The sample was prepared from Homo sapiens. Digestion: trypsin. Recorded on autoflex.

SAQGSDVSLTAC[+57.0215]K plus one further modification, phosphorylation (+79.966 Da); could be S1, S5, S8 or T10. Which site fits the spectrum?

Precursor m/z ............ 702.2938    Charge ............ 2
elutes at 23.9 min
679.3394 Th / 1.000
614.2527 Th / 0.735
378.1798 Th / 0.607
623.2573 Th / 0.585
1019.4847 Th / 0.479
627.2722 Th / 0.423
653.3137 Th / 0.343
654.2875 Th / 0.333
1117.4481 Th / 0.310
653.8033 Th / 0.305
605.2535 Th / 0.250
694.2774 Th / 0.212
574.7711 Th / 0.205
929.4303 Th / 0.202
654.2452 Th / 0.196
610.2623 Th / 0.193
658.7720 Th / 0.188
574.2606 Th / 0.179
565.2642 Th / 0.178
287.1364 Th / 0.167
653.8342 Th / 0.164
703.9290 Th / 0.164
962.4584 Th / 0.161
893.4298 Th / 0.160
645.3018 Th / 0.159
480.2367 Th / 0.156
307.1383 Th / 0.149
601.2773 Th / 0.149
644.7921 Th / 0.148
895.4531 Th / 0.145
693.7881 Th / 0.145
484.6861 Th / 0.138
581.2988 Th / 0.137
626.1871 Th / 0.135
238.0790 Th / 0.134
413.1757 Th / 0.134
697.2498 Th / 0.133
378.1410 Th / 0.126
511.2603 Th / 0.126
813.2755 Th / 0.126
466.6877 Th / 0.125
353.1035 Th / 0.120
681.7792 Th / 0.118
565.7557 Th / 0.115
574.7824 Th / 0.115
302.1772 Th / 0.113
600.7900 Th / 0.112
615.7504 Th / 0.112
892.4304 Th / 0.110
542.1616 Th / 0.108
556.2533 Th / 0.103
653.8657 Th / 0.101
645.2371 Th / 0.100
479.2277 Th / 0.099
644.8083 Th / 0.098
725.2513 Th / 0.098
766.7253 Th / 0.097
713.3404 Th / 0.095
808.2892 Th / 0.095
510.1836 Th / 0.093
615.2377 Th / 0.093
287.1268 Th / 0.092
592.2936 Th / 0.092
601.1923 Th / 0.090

The modification resides on S5; written in full, SAQGS[+79.9663]DVSLTAC[+57.0215]K. ion(s): b_6 at 626.1871, y_6 at 679.3394 and y_8 at 893.4298 | fits: S5 | does not fit: S8. Ion evidence (y_11^2+ at 623.2573, y_12^2+ at 658.7720 and y_10 at 1117.4481) fits S5, not S1. The ions b_6 at 626.1871, y_6 at 679.3394 and y_8 at 893.4298 fit S5 and not T10.

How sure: high
Ions assigned:
- b_3, 287.1364
- y_2, 307.1383
- y_3, 378.1798
- b_5-98, 413.1757
- y_4, 479.2277
- y_11-98^2+, 574.2606
- y_11-18^2+, 614.2527
- y_11^2+, 623.2573
- b_6, 626.1871
- b_7-98, 627.2722
- parent-98^2+, 653.3137
- y_12^2+, 658.7720
- y_6, 679.3394
- parent-17^2+, 693.7881
- a_7, 697.2498
- b_7, 725.2513
- y_8, 893.4298
- y_9-98, 962.4584
- y_10-98, 1019.4847
- y_10, 1117.4481